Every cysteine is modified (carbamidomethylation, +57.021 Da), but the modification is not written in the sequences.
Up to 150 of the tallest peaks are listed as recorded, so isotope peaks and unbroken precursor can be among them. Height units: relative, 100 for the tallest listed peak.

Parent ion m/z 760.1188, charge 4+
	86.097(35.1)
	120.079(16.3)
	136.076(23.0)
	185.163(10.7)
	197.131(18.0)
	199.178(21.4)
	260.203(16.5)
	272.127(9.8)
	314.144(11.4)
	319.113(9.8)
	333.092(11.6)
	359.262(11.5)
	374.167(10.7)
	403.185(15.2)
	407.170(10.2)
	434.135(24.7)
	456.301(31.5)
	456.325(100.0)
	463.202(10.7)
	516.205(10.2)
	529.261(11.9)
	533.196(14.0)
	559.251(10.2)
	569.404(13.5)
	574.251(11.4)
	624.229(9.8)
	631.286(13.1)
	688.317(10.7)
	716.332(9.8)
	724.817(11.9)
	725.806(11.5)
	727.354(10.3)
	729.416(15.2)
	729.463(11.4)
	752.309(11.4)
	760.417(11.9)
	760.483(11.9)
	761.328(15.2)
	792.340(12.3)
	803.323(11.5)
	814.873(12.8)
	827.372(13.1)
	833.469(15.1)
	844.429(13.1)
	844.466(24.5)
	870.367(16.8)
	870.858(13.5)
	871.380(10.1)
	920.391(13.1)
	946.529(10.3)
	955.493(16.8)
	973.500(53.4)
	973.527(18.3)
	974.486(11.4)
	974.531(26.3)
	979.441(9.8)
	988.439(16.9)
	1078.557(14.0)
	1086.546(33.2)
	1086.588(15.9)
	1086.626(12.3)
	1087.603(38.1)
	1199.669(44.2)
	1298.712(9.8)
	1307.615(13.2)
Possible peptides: {"TCGDVLDNLKGDCYQVLIEDCIPVLK": "90%"}
Monoisotopic mass: 3036.4606 Da | Error: -4.8 ppm | Intensity explained: 38% | Bond coverage: 12 of 25 | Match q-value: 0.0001 | Protein's organism: Homo sapiens | Order taken from the database: T1-D4, L6-L9, K10-C13, Y14-Q15, D20-C21, V24-K26
Labelled peaks:
359.26  y3 +VLK
456.33  y4 +P
569.40  y5 +I
844.47  y7 +DC
973.50  y8 +E
1086.59  y9 +I
1199.67  y10 +L
434.14  b4
533.20  b5 +V
988.44  b9
724.82  b13^2+
870.37  b15^2+ +YQ
955.49  y8-18
86.10  immonium L/I
136.08  immonium Y

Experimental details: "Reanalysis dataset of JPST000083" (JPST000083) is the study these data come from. The sample was prepared from Homo sapiens. iPSC protein digest analysed without prefractionation on a two-meter monolithic silica C18 capillary column coupled to a TripleTOF 5600; data searched with ProteinPilot, X!Tandem and Comet against UniProt/Swiss-Prot human. Sample conditions: strain: 414C2 induced pluripotent stem cell line; material: cells. Cleavage enzyme: trypsin. Measurements were performed with TripleTOF 5600 as the instrument.